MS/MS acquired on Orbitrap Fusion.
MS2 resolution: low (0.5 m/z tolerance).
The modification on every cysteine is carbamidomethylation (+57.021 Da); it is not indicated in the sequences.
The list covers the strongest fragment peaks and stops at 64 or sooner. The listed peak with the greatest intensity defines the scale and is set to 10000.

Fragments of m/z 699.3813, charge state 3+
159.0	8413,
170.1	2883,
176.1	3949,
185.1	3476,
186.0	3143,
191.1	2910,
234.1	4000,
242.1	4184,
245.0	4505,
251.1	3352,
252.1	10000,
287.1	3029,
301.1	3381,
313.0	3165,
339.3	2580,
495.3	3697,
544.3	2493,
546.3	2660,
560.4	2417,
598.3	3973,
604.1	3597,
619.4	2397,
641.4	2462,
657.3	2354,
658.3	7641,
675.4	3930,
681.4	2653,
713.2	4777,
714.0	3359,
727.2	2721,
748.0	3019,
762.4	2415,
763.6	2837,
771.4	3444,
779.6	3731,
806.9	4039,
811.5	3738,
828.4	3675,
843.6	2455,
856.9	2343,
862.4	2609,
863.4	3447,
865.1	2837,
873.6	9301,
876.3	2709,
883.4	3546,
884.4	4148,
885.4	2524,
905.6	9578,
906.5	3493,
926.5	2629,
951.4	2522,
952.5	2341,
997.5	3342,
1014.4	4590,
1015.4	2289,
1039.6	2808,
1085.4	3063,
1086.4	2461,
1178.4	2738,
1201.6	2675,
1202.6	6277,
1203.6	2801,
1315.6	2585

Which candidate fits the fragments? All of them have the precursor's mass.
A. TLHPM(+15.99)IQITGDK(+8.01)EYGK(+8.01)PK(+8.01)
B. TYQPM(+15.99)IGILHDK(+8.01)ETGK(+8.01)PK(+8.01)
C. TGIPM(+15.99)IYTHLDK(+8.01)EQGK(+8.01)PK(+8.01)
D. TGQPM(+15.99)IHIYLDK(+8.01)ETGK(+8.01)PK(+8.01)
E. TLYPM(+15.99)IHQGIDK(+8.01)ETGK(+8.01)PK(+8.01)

D fits best.

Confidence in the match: 0.99
Matched peaks: y2 = 252.1, y5 = 546.3, y6 = 675.4, y7 = 811.5, y8 = 926.5, y9 = 1039.6, y10 = 1202.6, y11++ = 658.3, y12++ = 727.2, y14++ = 856.9, y15++ = 905.6, y15+++ = 604.1, b2 = 159.0, b3 = 287.1, y2-H2O = 234.1, y6-H2O = 657.3, b8-H2O = 876.3, y10 iso1 = 1203.6